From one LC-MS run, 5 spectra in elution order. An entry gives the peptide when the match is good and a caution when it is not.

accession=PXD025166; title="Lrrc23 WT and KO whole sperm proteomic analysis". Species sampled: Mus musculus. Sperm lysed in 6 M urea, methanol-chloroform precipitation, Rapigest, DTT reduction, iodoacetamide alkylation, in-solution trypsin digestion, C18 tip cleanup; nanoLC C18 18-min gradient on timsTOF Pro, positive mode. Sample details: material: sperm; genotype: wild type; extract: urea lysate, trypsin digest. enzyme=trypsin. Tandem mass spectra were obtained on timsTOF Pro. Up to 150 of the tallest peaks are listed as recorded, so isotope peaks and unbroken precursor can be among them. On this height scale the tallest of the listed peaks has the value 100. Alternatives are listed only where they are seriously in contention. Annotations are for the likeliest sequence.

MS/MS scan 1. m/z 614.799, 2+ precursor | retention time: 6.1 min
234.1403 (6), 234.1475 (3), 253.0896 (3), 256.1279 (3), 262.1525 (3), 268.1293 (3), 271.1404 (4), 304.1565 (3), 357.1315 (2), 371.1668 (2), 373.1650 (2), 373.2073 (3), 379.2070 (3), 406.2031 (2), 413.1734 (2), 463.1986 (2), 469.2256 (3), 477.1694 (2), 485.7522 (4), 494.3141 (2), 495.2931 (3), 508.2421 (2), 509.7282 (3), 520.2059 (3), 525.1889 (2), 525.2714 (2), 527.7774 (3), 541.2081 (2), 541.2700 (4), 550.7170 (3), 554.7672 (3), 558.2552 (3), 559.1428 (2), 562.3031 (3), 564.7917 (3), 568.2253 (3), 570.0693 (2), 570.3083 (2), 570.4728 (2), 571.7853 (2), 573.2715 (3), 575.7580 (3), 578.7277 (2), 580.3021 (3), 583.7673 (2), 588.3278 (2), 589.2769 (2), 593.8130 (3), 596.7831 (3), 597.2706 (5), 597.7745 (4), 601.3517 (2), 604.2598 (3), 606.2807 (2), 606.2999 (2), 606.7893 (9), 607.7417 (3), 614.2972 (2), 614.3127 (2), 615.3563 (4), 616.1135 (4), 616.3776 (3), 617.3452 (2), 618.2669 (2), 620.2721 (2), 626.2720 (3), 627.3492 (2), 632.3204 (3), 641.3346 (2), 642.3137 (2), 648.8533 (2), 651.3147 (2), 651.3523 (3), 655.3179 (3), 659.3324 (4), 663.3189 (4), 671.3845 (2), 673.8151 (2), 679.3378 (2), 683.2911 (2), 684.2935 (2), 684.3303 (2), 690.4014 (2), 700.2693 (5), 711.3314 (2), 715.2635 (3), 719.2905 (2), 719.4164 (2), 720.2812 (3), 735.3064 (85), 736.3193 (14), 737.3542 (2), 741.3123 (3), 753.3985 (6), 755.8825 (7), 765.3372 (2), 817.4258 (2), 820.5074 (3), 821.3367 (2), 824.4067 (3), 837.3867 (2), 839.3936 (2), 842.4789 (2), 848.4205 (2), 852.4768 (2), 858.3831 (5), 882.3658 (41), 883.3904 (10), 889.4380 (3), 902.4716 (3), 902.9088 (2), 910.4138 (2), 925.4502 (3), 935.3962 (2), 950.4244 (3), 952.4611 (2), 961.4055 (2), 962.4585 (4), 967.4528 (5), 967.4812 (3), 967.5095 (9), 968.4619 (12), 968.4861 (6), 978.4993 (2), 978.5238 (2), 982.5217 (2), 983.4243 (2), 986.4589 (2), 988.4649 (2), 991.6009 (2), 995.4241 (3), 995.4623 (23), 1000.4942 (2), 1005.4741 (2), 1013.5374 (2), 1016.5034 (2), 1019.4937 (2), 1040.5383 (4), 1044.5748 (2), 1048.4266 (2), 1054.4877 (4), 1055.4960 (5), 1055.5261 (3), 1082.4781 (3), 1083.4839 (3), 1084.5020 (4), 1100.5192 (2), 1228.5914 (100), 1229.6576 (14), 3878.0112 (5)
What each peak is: no assignments
Putative IDs: no reliable match

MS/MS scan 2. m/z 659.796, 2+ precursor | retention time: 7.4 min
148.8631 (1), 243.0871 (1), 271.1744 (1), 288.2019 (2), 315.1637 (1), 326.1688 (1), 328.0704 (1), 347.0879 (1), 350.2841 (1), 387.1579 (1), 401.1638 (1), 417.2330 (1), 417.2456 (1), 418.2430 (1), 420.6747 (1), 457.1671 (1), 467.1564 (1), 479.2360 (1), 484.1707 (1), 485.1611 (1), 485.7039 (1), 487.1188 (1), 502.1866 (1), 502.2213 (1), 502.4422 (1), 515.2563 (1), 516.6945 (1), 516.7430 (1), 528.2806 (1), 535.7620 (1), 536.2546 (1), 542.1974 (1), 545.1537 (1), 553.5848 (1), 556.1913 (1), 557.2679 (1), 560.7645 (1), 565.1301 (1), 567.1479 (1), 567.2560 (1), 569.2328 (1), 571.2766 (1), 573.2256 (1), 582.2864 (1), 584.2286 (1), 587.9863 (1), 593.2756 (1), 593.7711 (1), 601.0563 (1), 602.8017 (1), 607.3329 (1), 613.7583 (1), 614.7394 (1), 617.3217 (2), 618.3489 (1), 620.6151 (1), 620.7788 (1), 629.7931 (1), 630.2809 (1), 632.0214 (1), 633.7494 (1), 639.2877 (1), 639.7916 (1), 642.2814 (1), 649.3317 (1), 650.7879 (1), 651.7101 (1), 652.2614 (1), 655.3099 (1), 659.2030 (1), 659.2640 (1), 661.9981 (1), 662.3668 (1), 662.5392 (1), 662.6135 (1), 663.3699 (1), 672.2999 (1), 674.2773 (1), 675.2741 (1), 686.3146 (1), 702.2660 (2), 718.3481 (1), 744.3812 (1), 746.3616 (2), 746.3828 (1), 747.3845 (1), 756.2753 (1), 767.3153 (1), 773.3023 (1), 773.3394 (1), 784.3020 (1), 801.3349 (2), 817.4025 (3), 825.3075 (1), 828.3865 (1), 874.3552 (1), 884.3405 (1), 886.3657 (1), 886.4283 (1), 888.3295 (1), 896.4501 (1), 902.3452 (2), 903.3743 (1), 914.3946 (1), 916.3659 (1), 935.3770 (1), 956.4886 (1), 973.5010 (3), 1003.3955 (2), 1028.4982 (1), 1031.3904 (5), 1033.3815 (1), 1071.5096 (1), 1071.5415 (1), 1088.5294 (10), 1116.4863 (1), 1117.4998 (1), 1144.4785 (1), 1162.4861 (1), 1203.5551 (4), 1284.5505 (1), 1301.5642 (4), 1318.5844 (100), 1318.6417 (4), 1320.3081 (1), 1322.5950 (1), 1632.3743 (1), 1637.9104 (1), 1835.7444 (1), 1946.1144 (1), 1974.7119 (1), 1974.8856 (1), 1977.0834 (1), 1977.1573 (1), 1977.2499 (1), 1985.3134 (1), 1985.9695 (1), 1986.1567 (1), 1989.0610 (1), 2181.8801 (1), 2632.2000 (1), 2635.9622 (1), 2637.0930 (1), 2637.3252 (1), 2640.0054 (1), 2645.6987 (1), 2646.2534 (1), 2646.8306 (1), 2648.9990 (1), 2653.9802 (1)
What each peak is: 288.2019 (y2 +IR) | 417.2456 (y3 +E) | 617.3217 (y5 +AE) | 746.3616 (y6 +E) | 817.4025 (y7 +A) | 973.5010 (y8 +R) | 1088.5294 (y9 +D) | 1203.5551 (y10 +D) | 502.1866 (b4) | 573.2256 (b5 +A) | 702.2660 (b6 +E) | 773.3023 (b7 +A) | 387.1579 (b7(2+)) | 902.3452 (b8 +E) | 1031.3904 (b9 +E) | 1144.4785 (b10 +I) | 271.1744 (y2-17) | 528.2806 (y4-18) | 1071.5096 (y9-17) | 535.7620 (y9-18(2+)) | 536.2546 (y9-17(2+)) | 593.2756 (y10-18(2+)) | 593.7711 (y10-17(2+)) | 485.1611 (b4-17) | 756.2753 (b7-17) | 884.3405 (b8-18) | 874.3552 (a8) | 1003.3955 (a9) | 650.7879 (prec-18(2+)) | 1318.5844 (prec) | 401.1638 (int(AEAE))
Putative IDs:
#1 DDDRAEAEEIR (secure, 99%)

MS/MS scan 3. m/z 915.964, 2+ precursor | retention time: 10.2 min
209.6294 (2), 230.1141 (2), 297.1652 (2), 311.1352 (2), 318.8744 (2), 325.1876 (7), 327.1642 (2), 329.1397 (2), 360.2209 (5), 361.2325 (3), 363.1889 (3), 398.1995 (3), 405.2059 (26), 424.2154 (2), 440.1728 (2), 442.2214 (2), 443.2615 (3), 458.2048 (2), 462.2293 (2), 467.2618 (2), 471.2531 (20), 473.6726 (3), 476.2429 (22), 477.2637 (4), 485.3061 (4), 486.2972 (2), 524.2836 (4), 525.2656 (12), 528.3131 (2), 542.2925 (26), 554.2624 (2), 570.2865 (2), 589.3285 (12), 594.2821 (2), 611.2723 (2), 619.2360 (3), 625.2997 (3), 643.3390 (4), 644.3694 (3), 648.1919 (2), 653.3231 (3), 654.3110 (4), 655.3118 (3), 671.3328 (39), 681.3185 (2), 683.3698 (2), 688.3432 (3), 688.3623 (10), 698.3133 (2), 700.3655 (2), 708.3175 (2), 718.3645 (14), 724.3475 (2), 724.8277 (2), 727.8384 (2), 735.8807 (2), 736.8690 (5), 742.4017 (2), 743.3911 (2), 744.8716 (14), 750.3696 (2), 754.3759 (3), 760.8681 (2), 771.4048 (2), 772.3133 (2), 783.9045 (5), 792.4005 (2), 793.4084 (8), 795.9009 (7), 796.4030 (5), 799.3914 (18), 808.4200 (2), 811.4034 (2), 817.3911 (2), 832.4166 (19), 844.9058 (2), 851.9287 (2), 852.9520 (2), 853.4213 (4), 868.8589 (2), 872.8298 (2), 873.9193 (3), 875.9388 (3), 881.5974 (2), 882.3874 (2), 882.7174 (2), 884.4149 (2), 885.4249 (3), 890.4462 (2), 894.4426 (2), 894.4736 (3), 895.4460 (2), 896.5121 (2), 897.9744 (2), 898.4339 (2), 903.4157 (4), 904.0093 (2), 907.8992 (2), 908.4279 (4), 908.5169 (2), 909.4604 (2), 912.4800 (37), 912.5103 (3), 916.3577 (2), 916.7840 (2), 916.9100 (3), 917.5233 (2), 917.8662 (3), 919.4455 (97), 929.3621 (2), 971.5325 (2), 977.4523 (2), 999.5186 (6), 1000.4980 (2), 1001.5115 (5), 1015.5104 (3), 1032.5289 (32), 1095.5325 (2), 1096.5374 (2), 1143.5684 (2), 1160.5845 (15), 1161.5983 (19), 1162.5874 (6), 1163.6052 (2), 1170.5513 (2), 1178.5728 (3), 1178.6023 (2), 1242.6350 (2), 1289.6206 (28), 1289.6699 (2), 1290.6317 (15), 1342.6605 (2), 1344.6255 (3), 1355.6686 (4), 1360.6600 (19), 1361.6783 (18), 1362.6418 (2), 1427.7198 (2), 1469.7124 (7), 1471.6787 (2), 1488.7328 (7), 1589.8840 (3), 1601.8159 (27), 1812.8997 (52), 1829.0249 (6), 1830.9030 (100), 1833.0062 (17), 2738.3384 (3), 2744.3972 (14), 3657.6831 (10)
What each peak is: 405.2059 (y3 +TER) | 476.2429 (y4 +A) | 589.3285 (y5 +L) | 718.3645 (y6 +E) | 832.4166 (y7 +N) | 919.4455 (y8 +S) | 1032.5289 (y9 +L) | 1160.5845 (y10 +Q) | 1289.6206 (y11 +E) | 1360.6600 (y12 +A) | 1488.7328 (y13 +Q) | 744.8716 (y13(2+)) | 1601.8159 (y14 +L) | 851.9287 (y15(2+) +T) | 230.1141 (b2 +[Carbamidomethyl]-AT) | 471.2531 (b4 +LQ) | 542.2925 (b5 +A) | 671.3328 (b6 +E) | 799.3914 (b7 +Q) | 912.4800 (b8 +L) | 999.5186 (b9 +S) | 1355.6686 (b12 +NEL) | 700.3655 (y6-18) | 1015.5104 (y9-17) | 1143.5684 (y10-17) | 1342.6605 (y12-18) | 1471.6787 (y13-17) | 792.4005 (y14-18(2+)) | 325.1876 (b3-18) | 524.2836 (b5-18) | 525.2656 (b5-17) | 653.3231 (b6-18) | 654.3110 (b6-17) | 894.4736 (b8-18) | 895.4460 (b8-17) | 1095.5325 (b10-18) | 1096.5374 (b10-17) | 443.2615 (a4) | 643.3390 (a6) | 1830.9030 (prec) | 655.3118 (b6-17 M+1) | 1290.6317 (y11 M+1)
Putative IDs:
#1 [Carbamidomethyl]-ATLQAEQLSNELATER (favoured, 70%)

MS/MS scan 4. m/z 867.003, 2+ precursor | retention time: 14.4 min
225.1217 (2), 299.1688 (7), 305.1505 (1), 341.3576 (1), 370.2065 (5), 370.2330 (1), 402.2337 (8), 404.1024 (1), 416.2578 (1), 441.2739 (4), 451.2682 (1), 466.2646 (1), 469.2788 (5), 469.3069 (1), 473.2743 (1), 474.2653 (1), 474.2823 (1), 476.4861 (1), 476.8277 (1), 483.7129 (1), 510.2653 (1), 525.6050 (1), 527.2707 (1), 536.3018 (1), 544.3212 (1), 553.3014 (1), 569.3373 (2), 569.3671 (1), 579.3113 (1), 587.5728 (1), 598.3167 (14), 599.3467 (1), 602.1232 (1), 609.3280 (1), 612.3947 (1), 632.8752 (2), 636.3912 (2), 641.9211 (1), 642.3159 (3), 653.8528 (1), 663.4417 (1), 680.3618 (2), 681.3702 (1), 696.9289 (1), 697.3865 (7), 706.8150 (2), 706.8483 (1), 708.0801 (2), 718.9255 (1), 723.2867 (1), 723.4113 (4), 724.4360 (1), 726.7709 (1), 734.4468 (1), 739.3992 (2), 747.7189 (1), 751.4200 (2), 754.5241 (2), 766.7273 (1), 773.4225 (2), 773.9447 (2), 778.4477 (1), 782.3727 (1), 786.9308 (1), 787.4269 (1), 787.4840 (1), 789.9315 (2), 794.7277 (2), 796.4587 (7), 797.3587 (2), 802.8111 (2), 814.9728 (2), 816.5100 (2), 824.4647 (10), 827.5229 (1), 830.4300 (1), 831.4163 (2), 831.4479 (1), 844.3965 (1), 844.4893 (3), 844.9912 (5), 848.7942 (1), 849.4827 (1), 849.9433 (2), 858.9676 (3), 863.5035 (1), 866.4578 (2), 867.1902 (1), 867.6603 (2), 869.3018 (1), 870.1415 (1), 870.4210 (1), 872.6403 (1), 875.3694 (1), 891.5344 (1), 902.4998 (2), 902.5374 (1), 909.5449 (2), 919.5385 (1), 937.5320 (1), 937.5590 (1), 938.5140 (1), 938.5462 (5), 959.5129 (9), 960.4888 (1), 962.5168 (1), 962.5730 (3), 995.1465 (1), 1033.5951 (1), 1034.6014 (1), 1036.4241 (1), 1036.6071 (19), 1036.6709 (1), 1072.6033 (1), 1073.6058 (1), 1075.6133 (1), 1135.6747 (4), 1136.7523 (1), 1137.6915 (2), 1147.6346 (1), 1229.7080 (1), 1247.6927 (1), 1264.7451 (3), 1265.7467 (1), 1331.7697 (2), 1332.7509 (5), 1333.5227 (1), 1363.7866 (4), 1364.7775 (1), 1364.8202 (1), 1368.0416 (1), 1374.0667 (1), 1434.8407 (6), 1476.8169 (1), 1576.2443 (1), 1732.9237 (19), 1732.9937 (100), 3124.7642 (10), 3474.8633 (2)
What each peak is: 402.2337 (y4) | 473.2743 (y5 +A) | 723.4113 (y7 +HL) | 824.4647 (y8 +T) | 937.5320 (y9 +I) | 1036.6071 (y10 +V) | 1135.6747 (y11 +V) | 1264.7451 (y12 +E) | 632.8752 (y12(2+)) | 1363.7866 (y13 +V) | 1434.8407 (y14 +A) | 299.1688 (b2 +[Carbamidomethyl]-LQ) | 370.2065 (b3 +A) | 469.2788 (b4 +V) | 598.3167 (b5 +E) | 697.3865 (b6 +V) | 796.4587 (b7 +V) | 909.5449 (b8 +I) | 1147.6346 (b10 +TH) | 1331.7697 (b12 +LA) | 569.3373 (y6-17) | 919.5385 (y9-18) | 1247.6927 (y12-17) | 773.4225 (y15-17(2+)) | 451.2682 (b4-18) | 680.3618 (b6-17) | 778.4477 (b7-18) | 891.5344 (b8-18) | 1732.9937 (prec) | 681.3702 (b6-17 M+1) | 1265.7467 (y12 M+1)
Putative IDs:
#1 [Carbamidomethyl]-LQAVEVVITHLAPGTK (favoured, 75%)

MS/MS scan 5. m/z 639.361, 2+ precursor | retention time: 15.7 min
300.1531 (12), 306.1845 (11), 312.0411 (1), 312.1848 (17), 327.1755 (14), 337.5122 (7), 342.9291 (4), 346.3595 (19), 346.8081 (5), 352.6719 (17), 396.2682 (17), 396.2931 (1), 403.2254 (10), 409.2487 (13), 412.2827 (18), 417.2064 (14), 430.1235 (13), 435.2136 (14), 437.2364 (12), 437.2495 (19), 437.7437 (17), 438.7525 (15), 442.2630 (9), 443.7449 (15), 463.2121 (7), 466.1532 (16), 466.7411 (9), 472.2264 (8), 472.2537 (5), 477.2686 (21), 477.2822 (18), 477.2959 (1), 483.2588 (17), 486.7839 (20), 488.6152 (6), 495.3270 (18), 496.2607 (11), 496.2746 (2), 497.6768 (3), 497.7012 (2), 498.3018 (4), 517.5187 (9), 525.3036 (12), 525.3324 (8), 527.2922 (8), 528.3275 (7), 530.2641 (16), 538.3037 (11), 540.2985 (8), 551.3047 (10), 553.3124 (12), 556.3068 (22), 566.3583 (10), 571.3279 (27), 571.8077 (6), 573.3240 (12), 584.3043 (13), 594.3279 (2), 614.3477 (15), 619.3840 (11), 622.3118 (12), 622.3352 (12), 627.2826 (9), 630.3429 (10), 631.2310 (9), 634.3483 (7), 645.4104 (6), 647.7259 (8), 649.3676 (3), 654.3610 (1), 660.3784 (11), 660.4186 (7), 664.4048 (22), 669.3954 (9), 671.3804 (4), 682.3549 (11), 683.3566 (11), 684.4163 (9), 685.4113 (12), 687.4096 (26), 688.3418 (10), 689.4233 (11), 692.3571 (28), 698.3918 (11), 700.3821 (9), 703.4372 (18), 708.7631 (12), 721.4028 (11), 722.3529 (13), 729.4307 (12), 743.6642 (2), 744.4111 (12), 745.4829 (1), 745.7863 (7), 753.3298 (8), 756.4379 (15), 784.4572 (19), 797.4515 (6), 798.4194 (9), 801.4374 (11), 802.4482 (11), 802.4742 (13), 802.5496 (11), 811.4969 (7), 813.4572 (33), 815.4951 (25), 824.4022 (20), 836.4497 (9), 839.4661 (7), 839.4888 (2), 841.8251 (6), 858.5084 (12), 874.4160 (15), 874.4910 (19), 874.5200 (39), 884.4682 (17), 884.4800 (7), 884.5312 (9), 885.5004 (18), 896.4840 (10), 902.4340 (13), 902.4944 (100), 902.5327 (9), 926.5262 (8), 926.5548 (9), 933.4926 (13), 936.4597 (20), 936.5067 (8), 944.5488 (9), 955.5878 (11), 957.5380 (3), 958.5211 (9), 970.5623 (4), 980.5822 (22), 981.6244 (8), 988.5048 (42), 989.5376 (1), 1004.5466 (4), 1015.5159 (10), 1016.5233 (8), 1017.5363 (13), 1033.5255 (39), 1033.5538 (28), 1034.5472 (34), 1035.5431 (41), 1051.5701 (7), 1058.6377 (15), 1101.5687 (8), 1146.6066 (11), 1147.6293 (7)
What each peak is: 477.2686 (y4) | 687.4096 (y6 +PI) | 815.4951 (y7 +K) | 944.5488 (y8 +E) | 463.2121 (b3 +[Carbamidomethyl]-YLE) | 801.4374 (b6 +KPI) | 902.4944 (b7 +T) | 1033.5255 (b8 +M) | 1146.6066 (b9 +L) | 669.3954 (y6-18) | 926.5262 (y8-18) | 884.4800 (b7-18) | 1015.5159 (b8-18) | 306.1845 (a2) | 435.2136 (a3) | 874.4910 (a7) | 630.3429 (prec-18(2+)) | 1016.5233 (b8-18 M+1)
Putative IDs:
#1 [Carbamidomethyl]-YLEKPITMLL (favoured, 70%)